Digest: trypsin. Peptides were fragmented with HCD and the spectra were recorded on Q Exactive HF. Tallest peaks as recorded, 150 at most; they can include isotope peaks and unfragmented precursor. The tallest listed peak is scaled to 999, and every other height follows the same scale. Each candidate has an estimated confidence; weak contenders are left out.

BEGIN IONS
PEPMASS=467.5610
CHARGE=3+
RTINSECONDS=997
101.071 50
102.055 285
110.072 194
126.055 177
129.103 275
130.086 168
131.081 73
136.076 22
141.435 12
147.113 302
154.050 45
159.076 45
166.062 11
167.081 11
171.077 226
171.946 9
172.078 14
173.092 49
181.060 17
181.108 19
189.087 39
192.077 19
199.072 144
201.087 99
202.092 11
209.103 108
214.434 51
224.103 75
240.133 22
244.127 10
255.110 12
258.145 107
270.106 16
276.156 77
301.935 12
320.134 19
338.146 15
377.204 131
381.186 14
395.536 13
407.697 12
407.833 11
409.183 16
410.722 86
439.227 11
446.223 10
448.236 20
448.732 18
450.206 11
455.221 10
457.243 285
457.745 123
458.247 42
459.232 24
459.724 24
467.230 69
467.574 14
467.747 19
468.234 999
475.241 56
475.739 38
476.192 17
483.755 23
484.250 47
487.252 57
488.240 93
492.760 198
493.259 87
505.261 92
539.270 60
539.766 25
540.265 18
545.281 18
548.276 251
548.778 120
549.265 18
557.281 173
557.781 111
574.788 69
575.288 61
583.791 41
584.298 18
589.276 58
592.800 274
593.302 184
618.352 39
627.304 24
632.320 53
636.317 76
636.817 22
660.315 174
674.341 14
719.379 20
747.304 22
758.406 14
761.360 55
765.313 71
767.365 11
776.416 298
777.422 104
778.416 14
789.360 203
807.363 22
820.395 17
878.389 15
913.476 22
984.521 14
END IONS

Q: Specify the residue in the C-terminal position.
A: K, that is, lysine.

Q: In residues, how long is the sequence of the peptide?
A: 13 residues in total.

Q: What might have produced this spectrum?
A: ESAEAHGTIQTEK - 99%

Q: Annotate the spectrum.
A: 101.071 imm Q, 102.055 a1, 110.072 imm H, 129.103 y1-18, 130.086 y1-17, 131.081 int(SA-28), 147.113 y1, 159.076 int(SA), 173.092 int(AE-28), 181.108 int(AH-28), 189.087 a2, 199.072 b2-18, 201.087 int(AE), 202.092 int(AE) M+1, 209.103 int(AH), 244.127 y4-18^2+, 258.145 y2-18, 270.106 b3-18, 276.156 y2, 320.134 int(EAH-18), 338.146 int(EAH), 377.204 y3, 395.536 y11^3+, 409.183 int(AEAH), 448.236 y8-18^2+, 457.243 y8^2+, 457.745 y8^2+ M+1, 458.247 y8^2+ M+2, 483.755 y9-18^2+, 484.250 y9-17^2+, 487.252 y4-18, 488.240 y4-17, 492.760 y9^2+, 493.259 y9^2+ M+1, 505.261 y4, 548.276 y10-18^2+, 548.778 y10-18^2+ M+1, 557.281 y10^2+, 557.781 y10^2+ M+1, 583.791 y11-18^2+, 584.298 y11-18^2+ M+1, 592.800 y11^2+, 593.302 y11^2+ M+1, 618.352 y5, 627.304 y12-18^2+, 636.317 y12^2+, 636.817 y12^2+ M+1, 758.406 y7-18, 765.313 b8-18, 776.416 y7, 777.422 y7 M+1, 913.476 y8, 984.521 y9